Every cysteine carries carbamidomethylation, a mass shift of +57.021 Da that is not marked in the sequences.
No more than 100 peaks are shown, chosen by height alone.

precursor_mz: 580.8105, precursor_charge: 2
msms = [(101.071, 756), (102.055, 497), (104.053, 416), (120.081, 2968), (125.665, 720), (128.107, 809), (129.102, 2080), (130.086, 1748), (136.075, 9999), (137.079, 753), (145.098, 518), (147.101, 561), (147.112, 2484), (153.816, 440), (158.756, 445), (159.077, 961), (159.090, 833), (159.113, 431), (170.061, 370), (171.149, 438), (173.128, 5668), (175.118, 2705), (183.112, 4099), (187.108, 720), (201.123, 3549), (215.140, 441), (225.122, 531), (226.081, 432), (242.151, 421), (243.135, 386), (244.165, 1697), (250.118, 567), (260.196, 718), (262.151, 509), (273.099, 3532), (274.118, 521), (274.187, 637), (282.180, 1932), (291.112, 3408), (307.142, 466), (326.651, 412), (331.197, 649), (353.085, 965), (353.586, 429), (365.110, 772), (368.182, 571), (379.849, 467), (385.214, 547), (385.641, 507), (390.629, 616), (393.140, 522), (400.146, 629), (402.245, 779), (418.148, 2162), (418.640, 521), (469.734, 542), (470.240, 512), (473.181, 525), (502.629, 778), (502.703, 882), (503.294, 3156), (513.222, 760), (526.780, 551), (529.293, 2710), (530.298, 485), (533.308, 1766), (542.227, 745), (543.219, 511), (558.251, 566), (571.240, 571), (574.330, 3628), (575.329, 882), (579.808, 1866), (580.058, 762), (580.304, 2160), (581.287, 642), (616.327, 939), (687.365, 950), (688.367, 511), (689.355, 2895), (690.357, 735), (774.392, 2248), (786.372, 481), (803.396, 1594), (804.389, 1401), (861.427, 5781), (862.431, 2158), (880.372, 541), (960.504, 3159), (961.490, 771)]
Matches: {"VTVSSASPTSPK": "99%"}
Mods: none
Chemical formula: C49H85N13O19
Monoisotopic mass: 1159.6085 Da
Protein match: Immunoglobulin alpha-2 heavy chain (P0DOX2)
Termini: one end was not made by the enzyme
Residues whose order the peaks leave open: V1-T2, P8-T9
Peak assignments:
- y1-H2O, 129.102
- y1-NH3, 130.086
- y1, 147.112
- a2, 173.128
- b2-H2O, 183.112
- b2, 201.123
- y2, 244.165
- b3-H2O, 282.180
- y3, 331.197
- y5, 529.293
- y5 M+1, 530.298
- y6, 616.327
- y7, 687.365
- y7 M+1, 688.367
- y8, 774.392
- y9, 861.427
- y9 M+1, 862.431
- y10, 960.504

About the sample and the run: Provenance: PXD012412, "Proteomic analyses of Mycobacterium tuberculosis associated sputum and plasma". Species in the dataset: Mycobacterium tuberculosis and Homo sapiens. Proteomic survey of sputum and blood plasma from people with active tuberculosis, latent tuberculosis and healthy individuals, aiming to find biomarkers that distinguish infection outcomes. Sample details: extract: FASP tryptic digest. The sample was digested using trypsin. Which instrument and fragmentation? Q Exactive and HCD.